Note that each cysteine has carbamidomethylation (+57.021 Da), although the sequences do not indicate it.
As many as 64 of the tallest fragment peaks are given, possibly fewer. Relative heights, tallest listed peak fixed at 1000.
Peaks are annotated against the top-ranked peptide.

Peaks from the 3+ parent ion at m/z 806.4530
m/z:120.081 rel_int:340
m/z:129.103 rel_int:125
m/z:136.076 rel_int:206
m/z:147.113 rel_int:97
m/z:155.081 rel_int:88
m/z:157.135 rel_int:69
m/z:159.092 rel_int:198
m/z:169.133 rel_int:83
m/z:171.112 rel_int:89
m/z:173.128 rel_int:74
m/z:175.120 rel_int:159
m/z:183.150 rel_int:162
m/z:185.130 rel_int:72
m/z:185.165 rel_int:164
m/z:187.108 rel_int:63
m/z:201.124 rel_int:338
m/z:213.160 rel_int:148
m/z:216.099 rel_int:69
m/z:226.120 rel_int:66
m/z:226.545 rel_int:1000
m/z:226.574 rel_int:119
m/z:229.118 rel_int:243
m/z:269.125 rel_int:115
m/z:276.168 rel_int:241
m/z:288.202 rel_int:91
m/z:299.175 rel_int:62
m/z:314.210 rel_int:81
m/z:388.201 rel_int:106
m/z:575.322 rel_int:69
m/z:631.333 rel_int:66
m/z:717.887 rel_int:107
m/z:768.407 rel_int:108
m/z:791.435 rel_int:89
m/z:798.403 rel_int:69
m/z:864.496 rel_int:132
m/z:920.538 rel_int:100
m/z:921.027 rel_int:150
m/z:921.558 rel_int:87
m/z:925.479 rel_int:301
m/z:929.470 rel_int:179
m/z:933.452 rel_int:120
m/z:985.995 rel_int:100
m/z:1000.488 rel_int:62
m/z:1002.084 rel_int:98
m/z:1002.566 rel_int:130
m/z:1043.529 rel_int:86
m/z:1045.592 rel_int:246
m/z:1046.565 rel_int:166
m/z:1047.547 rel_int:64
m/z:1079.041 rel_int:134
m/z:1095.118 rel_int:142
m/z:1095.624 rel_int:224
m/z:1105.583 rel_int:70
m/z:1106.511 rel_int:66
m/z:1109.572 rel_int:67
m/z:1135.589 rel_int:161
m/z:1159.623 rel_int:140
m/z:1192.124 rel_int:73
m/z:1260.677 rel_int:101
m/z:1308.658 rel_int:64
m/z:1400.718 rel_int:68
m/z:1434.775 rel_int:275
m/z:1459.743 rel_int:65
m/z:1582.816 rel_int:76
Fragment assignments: y1 = 175.120 | y16++ = 920.538 | y17++ = 1002.084 | y18++ = 1045.592 | y19++ = 1095.118 | y20++ = 1159.623 | b2 = 229.118 | b14 = 1582.816 | a2 = 201.124 | immonium Y = 136.076 | y19++ M+1 = 1095.624
Proposed peptides:
1) VEVSYILPRPELADLLGITYR | fairly high, 90%
Modified residues: none
Calculated mass: 2416.3366 Da
Share of listed intensity explained: 22%
Cleavages seen: 7 of 20
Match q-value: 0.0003
Protein match: GST N-terminal domain-containing protein (FOMPIDRAFT_1035256, S8FZQ2)
Residues: 37-57
Observed mass: 2416.337 Da
Residues whose order the peaks leave open: I6-D14, L15-Y20

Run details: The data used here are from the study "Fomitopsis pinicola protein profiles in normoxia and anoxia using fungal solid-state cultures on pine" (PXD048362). Material from Fomitopsis pinicola was analysed. The peptides result from digestion with trypsin. The instrument used was Orbitrap Exploris 480.